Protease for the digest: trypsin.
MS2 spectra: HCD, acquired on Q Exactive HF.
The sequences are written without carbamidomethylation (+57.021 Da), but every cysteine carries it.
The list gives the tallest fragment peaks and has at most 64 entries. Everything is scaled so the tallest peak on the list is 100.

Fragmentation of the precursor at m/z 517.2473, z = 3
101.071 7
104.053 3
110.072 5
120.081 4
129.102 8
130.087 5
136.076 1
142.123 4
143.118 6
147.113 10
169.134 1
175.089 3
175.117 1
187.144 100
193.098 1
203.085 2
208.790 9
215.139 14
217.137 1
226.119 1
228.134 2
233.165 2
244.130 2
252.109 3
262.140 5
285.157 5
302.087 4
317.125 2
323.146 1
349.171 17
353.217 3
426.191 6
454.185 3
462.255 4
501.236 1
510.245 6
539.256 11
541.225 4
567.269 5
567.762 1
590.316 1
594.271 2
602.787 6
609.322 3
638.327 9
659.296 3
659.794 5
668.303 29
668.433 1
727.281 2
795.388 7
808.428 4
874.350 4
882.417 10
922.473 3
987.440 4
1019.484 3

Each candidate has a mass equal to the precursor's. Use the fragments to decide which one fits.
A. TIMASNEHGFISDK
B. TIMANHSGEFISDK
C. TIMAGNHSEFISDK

The answer is B.

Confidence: near certain, 99%
Matched peaks: 147.113 [y1], 262.140 [y2], 349.171 [y3], 175.089 [y3^2], 462.255 [y4], 609.322 [y5], 795.388 [y7], 882.417 [y8], 1019.484 [y9], 510.245 [y9^2], 567.269 [y10^2], 602.787 [y11^2], 668.303 [y12^2], 215.139 [b2], 129.102 [y1-18], 130.087 [y1-17], 244.130 [y2-18], 501.236 [y9-18^2], 594.271 [y11-17^2], 659.296 [y12-18^2], 659.794 [y12-17^2], 187.144 [a2], 203.085 [internal MA], 252.109 [internal NH], 317.125 [internal MAN], 323.146 [internal ANH], 454.185 [internal MANH], 104.053 [immonium M], 110.072 [immonium H], 120.081 [immonium F]